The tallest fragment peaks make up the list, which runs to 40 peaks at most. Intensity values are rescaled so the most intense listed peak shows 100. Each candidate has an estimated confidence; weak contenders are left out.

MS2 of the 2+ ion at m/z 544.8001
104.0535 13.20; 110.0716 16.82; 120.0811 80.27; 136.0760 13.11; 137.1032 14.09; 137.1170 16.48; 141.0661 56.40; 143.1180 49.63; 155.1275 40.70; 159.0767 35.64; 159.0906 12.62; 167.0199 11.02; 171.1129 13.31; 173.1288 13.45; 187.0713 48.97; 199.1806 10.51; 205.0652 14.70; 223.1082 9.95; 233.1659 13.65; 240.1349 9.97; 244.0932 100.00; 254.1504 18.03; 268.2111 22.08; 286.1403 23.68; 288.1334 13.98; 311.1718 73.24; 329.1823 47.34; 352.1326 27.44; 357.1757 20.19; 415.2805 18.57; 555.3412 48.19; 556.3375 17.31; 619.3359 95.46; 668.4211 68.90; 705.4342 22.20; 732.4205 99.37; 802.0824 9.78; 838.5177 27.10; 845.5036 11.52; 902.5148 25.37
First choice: ADGLLGM[+15.9949]FLK[+8.0142]
Confidence in the match: almost certain, 99%
Mods: oxidation on M7 and a heavy SILAC label on K10; Chemical formula: C43[13C]6H81N9[15N]2O14S; Theoretical neutral mass: 1087.5827 Da; Matched intensity: 70%; Cleavages seen: 7 of 9; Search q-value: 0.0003; Source protein: ER membrane protein complex subunit 1 (EMC1, Q8N766); Position in protein: 477-486; Neutral mass: 1087.586 Da; Order taken from the database: A1-D2, G6-M7
Interpreted peaks: b3 (244.0932); y6 (732.4205); y5 (619.3359); immonium F (120.0811); y6-CH4SO (668.4211); internal-GL-CO (143.1180); b2 (187.0713); y5-CH4SO (555.3412); a4 (329.1823); y1 (155.1275); a2 (159.0767); internal-GM[+15.9949]F (352.1326); internal-DGL (286.1403); y2 (268.2111); b4 (357.1757); y3 (415.2805); y1-H2O (137.1170); internal-GM[+15.9949] (205.0652); internal-GL (171.1129); immonium M (104.0535); y7 (845.5036)

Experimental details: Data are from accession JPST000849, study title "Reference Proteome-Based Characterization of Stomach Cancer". Species: Homo sapiens. Conditions of this sample: strain: SNU-1; material: cells; health: stomach cancer; fraction: fraction 7. The digesting enzyme was trypsin. MS/MS on Q Exactive, fragmentation by HCD.